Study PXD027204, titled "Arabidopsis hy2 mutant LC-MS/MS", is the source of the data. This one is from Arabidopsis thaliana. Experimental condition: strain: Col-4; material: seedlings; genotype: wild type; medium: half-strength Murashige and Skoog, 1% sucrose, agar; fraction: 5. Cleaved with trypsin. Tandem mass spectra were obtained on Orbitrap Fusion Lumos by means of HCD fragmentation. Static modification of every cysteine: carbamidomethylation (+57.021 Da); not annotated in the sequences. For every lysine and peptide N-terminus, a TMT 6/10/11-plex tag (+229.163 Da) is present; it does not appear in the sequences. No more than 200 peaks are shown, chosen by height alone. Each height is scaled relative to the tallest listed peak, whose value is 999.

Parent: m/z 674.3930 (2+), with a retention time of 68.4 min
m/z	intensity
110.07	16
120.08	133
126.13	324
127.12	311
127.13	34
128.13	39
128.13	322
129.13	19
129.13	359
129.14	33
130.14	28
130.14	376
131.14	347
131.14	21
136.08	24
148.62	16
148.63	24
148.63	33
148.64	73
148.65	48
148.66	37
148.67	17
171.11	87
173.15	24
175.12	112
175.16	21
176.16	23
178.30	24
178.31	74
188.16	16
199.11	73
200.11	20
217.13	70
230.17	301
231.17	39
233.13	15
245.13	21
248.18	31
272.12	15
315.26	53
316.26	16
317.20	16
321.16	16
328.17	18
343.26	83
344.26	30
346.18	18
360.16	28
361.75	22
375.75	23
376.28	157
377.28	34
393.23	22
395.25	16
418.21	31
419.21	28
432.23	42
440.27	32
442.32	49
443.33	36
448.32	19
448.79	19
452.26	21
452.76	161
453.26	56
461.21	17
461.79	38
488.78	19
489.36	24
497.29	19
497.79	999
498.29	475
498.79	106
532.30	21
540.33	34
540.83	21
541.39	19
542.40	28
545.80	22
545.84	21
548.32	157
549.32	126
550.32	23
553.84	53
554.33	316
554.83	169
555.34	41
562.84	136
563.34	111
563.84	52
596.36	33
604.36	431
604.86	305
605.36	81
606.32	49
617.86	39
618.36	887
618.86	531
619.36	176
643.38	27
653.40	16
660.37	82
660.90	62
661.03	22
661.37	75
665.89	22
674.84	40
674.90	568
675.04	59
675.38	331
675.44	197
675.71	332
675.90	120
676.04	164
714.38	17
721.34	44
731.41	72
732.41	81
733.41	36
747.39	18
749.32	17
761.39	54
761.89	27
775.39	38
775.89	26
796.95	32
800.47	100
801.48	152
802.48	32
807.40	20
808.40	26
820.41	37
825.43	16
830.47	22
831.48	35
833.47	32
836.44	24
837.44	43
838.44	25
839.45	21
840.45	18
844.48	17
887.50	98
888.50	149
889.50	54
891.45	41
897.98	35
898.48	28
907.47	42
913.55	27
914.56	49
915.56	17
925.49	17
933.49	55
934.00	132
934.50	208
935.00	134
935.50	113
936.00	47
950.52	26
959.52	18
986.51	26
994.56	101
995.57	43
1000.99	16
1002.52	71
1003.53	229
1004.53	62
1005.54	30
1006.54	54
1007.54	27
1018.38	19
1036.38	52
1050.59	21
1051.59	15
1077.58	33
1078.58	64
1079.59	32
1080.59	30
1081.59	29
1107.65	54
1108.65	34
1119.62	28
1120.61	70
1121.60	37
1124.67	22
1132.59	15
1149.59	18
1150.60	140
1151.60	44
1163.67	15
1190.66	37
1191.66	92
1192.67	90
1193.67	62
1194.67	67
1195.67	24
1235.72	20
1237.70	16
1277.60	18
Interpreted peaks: y1 +R 175.12; y4 +LPY 548.32; y7 +GSD 807.40; b1 +L 343.26; b2 +V 442.32; b3 +V 541.39; b6 +GSD 800.47; b7 +L 913.55; y2-NH3 321.16; y3-NH3 418.21; a1 315.26; immonium Y 136.08; whole tag 230.17; reporter ion 126.13; reporter ion 127.12; reporter ion 127.13; reporter ion 128.13; reporter ion 128.13; reporter ion 129.13; reporter ion 129.13; reporter ion 129.14; reporter ion 130.14; reporter ion 130.14; reporter ion 131.14; reporter ion 131.14; whole tag iso1 231.17; a1 iso1 316.26; b1 iso1 344.26
First choice: LVVGSDLPYR
Posterior probability: 0.90
Modifications: only the fixed ones; Theoretical neutral mass: 1346.7761 Da; Precursor mass error: -3.4 ppm; Share of listed intensity explained: 20%; Bond coverage: 6 of 9; Residues whose order the peaks leave open: G4-D6, P8-Y9